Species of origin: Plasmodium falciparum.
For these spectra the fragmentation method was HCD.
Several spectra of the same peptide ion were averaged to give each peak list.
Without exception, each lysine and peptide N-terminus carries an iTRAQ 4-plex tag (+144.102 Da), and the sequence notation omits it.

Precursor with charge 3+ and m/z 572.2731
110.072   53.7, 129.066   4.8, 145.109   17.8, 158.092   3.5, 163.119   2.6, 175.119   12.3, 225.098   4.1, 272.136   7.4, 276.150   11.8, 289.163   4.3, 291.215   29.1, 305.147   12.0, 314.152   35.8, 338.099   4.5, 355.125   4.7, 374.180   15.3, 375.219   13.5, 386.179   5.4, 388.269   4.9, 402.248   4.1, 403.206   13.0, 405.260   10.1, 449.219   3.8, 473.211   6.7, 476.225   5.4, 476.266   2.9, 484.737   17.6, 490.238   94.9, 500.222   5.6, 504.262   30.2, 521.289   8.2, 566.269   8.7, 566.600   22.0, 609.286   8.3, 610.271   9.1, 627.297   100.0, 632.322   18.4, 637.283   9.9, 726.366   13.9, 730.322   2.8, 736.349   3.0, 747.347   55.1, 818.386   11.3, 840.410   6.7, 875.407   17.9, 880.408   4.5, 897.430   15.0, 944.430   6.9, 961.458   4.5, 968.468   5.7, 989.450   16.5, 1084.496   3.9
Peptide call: MVEQDAGNVHSNNR
How sure: 99%
Mods: only the fixed ones; Formula: C65[13C]3H111N24[15N]O25S; Explained intensity: 86%
Peak identities:
110.072   53.7 <H immonium>, 129.066   4.8 <internal AG>, 145.109   17.8 <intact tag>, 158.092   3.5 <y1-NH3>, 163.119   2.6 <?>, 175.119   12.3 <y1>, 225.098   4.1 <internal HS>, 272.136   7.4 <y2-NH3>, 276.150   11.8 <b1>, 289.163   4.3 <y2>, 291.215   29.1 <?>, 305.147   12.0 <y5-H2O^2+>, 314.152   35.8 <y5^2+>, 338.099   4.5 <?>, 355.125   4.7 <?>, 374.180   15.3 <?>, 375.219   13.5 <b2>, 386.179   5.4 <y3-NH3>, 388.269   4.9 <?>, 402.248   4.1 <?>, 403.206   13.0 <y3>, 405.260   10.1 <?>, 449.219   3.8 <y8^2+>, 473.211   6.7 <y4-NH3>, 476.225   5.4 <y9-NH3^2+>, 476.266   2.9 <a3>, 484.737   17.6 <y9^2+>, 490.238   94.9 <y4>, 500.222   5.6 <?>, 504.262   30.2 <b3>, 521.289   8.2 <?>, 566.269   8.7 <p-H2O^3+>, 566.600   22.0 <p-NH3^3+>, 609.286   8.3 <y5-H2O>, 610.271   9.1 <y5-NH3>, 627.297   100.0 <y5>, 632.322   18.4 <b4>, 637.283   9.9 <?>, 726.366   13.9 <y6>, 730.322   2.8 <b5-NH3>, 736.349   3.0 <?>, 747.347   55.1 <b5>, 818.386   11.3 <b6>, 840.410   6.7 <y7>, 875.407   17.9 <b7>, 880.408   4.5 <y8-NH3>, 897.430   15.0 <y8>, 944.430   6.9 <?>, 961.458   4.5 <a8>, 968.468   5.7 <y9>, 989.450   16.5 <b8>, 1084.496   3.9 <?>